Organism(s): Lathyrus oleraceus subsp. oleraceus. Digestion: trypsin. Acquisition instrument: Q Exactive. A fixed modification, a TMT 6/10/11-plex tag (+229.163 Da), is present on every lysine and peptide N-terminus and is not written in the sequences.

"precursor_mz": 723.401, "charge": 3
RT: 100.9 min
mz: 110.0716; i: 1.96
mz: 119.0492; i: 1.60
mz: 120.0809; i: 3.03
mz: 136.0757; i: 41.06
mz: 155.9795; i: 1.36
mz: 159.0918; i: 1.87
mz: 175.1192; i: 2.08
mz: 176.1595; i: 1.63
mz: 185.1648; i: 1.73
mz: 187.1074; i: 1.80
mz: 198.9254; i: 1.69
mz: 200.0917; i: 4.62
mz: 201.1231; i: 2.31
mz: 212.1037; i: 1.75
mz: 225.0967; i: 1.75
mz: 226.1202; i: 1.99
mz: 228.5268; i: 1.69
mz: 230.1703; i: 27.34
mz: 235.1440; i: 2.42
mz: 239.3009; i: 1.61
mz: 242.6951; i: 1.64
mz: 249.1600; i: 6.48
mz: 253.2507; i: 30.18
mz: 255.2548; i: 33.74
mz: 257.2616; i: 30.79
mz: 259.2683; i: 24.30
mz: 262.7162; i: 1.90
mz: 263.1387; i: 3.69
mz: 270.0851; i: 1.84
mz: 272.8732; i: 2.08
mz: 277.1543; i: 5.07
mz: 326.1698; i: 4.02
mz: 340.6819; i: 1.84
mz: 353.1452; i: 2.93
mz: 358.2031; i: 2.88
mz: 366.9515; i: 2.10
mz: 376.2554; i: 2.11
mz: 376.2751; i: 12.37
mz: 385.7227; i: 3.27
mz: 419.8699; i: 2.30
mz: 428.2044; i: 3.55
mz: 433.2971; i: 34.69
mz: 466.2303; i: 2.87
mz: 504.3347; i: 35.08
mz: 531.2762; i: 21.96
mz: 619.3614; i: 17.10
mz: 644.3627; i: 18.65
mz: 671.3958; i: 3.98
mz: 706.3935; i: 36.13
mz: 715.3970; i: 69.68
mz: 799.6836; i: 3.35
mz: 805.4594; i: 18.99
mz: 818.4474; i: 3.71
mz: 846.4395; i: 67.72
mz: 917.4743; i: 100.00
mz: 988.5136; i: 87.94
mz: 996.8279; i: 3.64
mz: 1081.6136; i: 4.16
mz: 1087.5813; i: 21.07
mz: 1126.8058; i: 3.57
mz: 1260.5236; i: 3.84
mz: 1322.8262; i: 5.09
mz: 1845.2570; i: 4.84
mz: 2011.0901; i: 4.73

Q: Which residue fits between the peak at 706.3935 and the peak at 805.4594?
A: The two peaks differ by 99.0659; this matches valine (V), residue mass 99.0684.

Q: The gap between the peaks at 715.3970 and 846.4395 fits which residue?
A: The residue matching the gap of 131.0425 is methionine (M), residue mass 131.0405.

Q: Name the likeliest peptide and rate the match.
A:
1. WDIAMAAVYLVSDAGK (99%)

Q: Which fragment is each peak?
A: 136.08 (imm Y) | 159.09 (imm W) | 187.11 (internal VS) | 230.17 (cleaved tag) | 235.14 (internal VY-CO) | 249.16 (internal YL-CO) | 263.14 (internal VY) | 277.15 (internal YL) | 376.28 (y1) | 433.30 (y2) | 504.33 (y3) | 531.28 (b2) | 619.36 (y4) | 644.36 (b3) | 706.39 (y5) | 715.40 (b4) | 805.46 (y6) | 818.45 (a5) | 846.44 (b5) | 917.47 (b6) | 988.51 (b7) | 1081.61 (y8) | 1087.58 (b8)

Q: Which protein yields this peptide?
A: 2,4-dienoyl-CoA reductase [(3E)-enoyl-CoA-producing] (KIW84_044281, A0A9D5AV80, Pisum sativum), residues 233 to 248.

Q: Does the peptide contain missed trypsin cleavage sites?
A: There are none.

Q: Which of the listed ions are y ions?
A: y1, y2, y3, y4, y5, y6 and y8.